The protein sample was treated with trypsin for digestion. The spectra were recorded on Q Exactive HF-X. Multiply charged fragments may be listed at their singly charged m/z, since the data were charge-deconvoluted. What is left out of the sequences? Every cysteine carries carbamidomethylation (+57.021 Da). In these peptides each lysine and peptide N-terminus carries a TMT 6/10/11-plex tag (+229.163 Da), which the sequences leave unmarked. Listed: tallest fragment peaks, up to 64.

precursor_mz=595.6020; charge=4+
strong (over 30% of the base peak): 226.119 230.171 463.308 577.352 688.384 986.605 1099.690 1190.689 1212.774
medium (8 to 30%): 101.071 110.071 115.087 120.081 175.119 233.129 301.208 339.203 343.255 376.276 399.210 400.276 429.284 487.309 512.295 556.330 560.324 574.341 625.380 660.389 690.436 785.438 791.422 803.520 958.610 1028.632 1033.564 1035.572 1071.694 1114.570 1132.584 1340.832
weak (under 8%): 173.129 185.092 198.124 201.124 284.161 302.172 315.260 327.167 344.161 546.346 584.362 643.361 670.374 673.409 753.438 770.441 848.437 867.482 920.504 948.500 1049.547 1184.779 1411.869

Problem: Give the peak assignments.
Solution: 175.119 y1 +R | 399.210 y3 +SH | 512.295 y4 +L | 625.380 y5 +I | 753.438 y6 +Q | 867.482 y7 +N | 301.208 b1 +A | 429.284 b4(2+) +KAQ | 986.605 b5 +E | 1099.690 b6 +L | 1212.774 b7 +I | 1340.832 b8 +Q | 1411.869 b9 +A | 958.610 a5 | 1071.694 a6 | 1184.779 a7 | 101.071 imm(Q) | 110.071 imm(H) | 230.171 tag ion

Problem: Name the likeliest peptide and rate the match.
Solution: {"AKAQELIQATNQILSHR": "99%"}

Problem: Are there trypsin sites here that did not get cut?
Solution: 1: after K2.